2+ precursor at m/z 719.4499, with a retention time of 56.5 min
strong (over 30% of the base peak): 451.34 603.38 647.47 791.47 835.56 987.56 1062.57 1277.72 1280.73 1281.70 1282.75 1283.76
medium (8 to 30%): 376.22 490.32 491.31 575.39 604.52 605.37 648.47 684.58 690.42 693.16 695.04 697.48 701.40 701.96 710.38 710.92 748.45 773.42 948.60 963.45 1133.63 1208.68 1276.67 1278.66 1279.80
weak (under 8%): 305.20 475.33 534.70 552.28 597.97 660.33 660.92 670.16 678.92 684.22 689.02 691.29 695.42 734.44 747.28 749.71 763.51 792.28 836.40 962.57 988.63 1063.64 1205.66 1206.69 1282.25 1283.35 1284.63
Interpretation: [TMTpro]-ANISTPVK[TMTpro] (99%)
PTMs: a TMTpro tag on the N-terminus and a TMTpro tag on K8
Formula: C52[13C]14H114N12[15N]4O18
Calculated monoisotopic mass: 1436.8848 Da
Matched intensity: 50%
Bonds covered: 6 of 7
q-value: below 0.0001
Protein match: Putative lipoprotein oligopeptide binding protein (KY5_1458c, A0A291Q4Q0)
Residues: 365-372
Stretches of unproven order: P6-V7
Labelled peaks: 451.34 is y1, 647.47 is y3, 748.45 is y4, 835.56 is y5, 948.60 is y6, 1062.57 is y7, 376.22 is b1, 490.32 is b2, 603.38 is b3, 690.42 is b4, 791.47 is b5, 987.56 is b7, 773.42 is b5-H2O, 575.39 is a3, 763.51 is a5, 710.38 is p-H2O++, 604.52 is b3 13C, 648.47 is y3 13C, 691.29 is b4 13C, 792.28 is b5 13C, 836.40 is y5 13C, 988.63 is b7 13C, 1063.64 is y7 13C

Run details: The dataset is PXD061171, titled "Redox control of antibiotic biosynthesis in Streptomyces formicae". The biological source of the sample is Streptomyces formicae. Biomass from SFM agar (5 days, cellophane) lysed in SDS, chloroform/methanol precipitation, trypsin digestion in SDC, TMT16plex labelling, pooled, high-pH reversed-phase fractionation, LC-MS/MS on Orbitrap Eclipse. The digest was prepared with trypsin. Mass spectrometer: Orbitrap Eclipse. Fragmentation method: CID. Low-resolution MS/MS; allow 0.5 m/z on fragment masses.